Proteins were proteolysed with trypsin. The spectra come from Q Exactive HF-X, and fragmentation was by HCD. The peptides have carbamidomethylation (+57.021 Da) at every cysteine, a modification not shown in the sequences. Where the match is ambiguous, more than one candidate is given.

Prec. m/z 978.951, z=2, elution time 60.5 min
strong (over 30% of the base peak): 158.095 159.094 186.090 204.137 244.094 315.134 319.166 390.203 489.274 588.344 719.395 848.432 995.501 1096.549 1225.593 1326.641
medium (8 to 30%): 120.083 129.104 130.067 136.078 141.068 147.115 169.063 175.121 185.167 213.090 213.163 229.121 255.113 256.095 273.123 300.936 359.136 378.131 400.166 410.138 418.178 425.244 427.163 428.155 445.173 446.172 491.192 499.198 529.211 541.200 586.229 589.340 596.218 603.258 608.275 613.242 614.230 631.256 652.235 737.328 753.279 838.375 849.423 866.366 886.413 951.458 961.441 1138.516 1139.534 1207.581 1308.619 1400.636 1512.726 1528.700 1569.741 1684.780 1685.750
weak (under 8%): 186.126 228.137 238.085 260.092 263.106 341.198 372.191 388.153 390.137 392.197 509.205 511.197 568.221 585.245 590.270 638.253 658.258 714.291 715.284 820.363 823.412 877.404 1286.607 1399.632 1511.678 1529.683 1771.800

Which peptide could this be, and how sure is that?
NASN[+0.9840]GWTETFEMVVADGK
ID confidence: 0.99
Other possibilities: none

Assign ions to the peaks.
147.115 y1, 204.137 y2, 319.166 y3, 390.203 y4, 489.274 y5, 588.344 y6, 848.432 y8, 995.501 y9, 1096.549 y10, 1225.593 y11, 1326.641 y12, 1512.726 y13, 1569.741 y14, 1684.780 y15, 1771.800 y16, 886.413 y16++, 186.090 b2, 273.123 b3, 388.153 b4, 445.173 b5, 631.256 b6, 129.104 y1-H2O, 186.126 y2-H2O, 372.191 y4-H2O, 1207.581 y11-H2O, 877.404 y16-H2O++, 169.063 b2-NH3, 255.113 b3-H2O, 256.095 b3-NH3, 427.163 b5-H2O, 613.242 b6-H2O, 614.230 b6-NH3, 714.291 b7-H2O, 715.284 b7-NH3, 158.095 a2, 603.258 a6, 244.094 internal ADG, 260.092 internal SN[+0.9840]G, 446.172 internal SN[+0.9840]GW, 120.083 immonium F, 159.094 immonium W